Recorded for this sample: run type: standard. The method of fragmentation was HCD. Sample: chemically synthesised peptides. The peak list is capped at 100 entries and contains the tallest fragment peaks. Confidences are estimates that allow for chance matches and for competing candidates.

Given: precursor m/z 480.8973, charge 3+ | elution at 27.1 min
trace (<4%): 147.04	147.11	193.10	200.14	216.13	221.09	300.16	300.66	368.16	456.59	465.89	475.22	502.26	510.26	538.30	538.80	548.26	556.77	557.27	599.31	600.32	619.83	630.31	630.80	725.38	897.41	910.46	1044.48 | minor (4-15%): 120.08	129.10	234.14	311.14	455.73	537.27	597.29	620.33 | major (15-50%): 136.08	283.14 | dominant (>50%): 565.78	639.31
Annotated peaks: 147.11: y(1) +K | 234.14: y(2) +S | 510.26: y(4) +FE | 597.29: y(5) +S | 725.38: y(6) +K | 910.46: y(8) +GQ | 455.73: y(8)++ | 537.27: y(9)++ +Y | 565.78: y(10)++ +G | 639.31: y(11)++ +F | 311.14: b(2) +YF | 368.16: b(3) +G | 129.10: y(1)-H2O | 216.13: y(2)-H2O | 556.77: y(10)-H2O++ | 557.27: y(10)-NH3++ | 630.31: y(11)-H2O++ | 630.80: y(11)-NH3++ | 283.14: a(2) | 475.22: parent-NH3+++ | 193.10: internal GY-CO | 221.09: internal GY | 120.08: F immonium | 136.08: Y immonium
Possible identities:
1) YFGYGQKSFESK (0.99)
Mods: none | Elemental formula: C68H93N15O20 | Backbone bonds with an ion: 9 of 11 | Observed mass: 1439.670 Da | Order not fixed by the main ion series: G5-Q6, F9-E10